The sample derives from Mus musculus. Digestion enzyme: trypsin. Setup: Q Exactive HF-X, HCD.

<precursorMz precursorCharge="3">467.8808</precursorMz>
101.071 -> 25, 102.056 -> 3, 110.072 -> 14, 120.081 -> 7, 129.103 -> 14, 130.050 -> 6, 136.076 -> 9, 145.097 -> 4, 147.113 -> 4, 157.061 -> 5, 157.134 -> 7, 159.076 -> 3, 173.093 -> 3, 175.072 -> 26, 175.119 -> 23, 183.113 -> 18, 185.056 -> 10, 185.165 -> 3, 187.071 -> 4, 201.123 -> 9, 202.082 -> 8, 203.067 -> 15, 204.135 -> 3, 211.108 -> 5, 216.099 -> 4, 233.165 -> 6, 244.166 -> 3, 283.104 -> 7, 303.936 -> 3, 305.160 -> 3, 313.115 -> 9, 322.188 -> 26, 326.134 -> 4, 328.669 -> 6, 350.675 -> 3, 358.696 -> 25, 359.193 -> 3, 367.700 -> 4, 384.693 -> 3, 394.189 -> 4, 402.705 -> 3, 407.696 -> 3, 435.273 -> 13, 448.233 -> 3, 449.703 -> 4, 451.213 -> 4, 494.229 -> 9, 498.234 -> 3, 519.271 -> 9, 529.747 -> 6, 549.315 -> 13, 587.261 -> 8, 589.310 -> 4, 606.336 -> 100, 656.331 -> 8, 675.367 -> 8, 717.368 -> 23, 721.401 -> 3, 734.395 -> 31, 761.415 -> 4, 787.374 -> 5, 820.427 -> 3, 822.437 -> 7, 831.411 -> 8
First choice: EVDAAEMHAIC(+57.02)R
Assignment confidence: almost certain, 99%
Theoretical neutral mass: 1400.6177 Da
Bond coverage: 8 of 11
Source protein: Extracellular superoxide dismutase [Cu-Zn] (Sod3, O09164)
Position in protein: 67-78
Organism: Mus musculus
Measured neutral mass: 1400.621 Da
Stretches of unproven order: E1-V2, A5-E6, I10-C11
Marked peaks: 175.12 (y1), 448.23 (y3), 519.27 (y4), 656.33 (y5), 328.67 (y5++), 787.37 (y6), 394.19 (y6++), 494.23 (y8++), 529.75 (y9++), 587.26 (y10++), 449.70 (y7-H2O++), 211.11 (b2-H2O), 326.13 (b3-H2O), 102.06 (a1), 201.12 (a2), 110.07 (imm H)
Probably mixed in: DSQGNLFR/2 at m/z 468.73, with 203.07 (b2), 322.19 (y2), 435.27 (y3), 549.32 (y4), 606.34 (y5), 734.40 (y6)